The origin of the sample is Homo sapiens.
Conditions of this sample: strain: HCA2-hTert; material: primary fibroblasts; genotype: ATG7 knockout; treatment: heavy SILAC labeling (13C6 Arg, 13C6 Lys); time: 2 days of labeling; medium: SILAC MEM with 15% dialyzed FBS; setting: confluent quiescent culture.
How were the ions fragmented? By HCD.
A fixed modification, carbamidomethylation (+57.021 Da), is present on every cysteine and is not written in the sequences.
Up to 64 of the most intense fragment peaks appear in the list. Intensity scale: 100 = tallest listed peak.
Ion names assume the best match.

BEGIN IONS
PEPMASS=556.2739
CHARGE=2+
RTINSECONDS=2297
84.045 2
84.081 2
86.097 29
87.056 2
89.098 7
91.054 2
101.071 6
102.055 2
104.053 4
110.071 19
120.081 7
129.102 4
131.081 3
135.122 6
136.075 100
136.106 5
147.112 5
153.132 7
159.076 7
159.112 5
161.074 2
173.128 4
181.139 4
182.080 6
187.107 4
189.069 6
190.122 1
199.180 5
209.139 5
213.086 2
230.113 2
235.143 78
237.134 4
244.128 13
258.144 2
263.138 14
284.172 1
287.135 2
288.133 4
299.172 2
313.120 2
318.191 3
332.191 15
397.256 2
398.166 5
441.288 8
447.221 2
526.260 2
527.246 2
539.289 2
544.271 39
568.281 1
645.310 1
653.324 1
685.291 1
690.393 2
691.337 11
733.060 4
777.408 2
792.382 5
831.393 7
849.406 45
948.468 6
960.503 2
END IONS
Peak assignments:
| m/z | ion |
|---|---|
| 147.11 | y1 +K |
| 332.19 | y3 +GQ |
| 447.22 | y4 +D |
| 544.27 | y5 +P |
| 691.34 | y6 +F |
| 792.38 | y7 +T |
| 849.41 | y8 +G |
| 948.47 | y9 +V |
| 263.14 | b2 +YV |
| 568.28 | b5 +GTF |
| 129.10 | y1-H2O |
| 258.14 | y2-NH3 |
| 526.26 | y5-H2O |
| 527.25 | y5-NH3 |
| 831.39 | y8-H2O |
| 235.14 | a2 |
| 131.08 | internal-GT-CO |
| 159.08 | internal-GT |
| 213.09 | internal-PD |
| 398.17 | internal-PDGQ |
| 84.05 | imm Q-NH3 |
| 84.08 | imm K-NH3 |
| 101.07 | imm Q |
| 120.08 | imm F |
| 136.08 | imm Y |
Best match: YVGTFPDGQK
Assignment confidence: confident
Chemical formula: C51H74N12O16 | Theoretical neutral mass: 1110.5346 Da | Matched intensity: 67% | Taxon: Homo sapiens | Order not shown by the fragments: G8-Q9